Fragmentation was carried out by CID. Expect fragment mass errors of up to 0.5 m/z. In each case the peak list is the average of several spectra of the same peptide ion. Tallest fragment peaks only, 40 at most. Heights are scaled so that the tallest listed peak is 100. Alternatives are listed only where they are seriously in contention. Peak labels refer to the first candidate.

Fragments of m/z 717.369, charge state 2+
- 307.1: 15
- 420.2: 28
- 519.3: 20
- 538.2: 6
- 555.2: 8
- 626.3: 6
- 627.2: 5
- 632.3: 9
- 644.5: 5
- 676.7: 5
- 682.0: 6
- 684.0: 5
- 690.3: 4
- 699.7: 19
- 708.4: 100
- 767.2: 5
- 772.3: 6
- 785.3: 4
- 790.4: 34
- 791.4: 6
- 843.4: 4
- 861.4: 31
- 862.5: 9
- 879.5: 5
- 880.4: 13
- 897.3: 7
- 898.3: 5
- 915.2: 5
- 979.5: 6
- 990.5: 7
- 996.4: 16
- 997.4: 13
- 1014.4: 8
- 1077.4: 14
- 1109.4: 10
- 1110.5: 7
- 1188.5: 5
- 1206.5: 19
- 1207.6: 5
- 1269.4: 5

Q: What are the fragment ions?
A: 307.1 y2 | 420.2 y3 | 519.3 y4 | 555.2 b5-H2O | 626.3 b6-H2O | 632.3 y5 | 708.4 precursor-H2O++ | 772.3 y7-H2O | 785.3 b8-NH3 | 790.4 y7 | 791.4 y7 13C | 843.4 y8-H2O | 861.4 y8 | 862.5 y8 13C | 897.3 b9-H2O | 990.5 y9 | 996.4 b10-H2O | 1014.4 b10 | 1077.4 y10 | 1109.4 b11-H2O | 1188.5 y11-H2O | 1206.5 y11 | 1207.6 y11 13C

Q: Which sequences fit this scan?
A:
1. QVESEAGTLVIC(+57.02)K (0.99)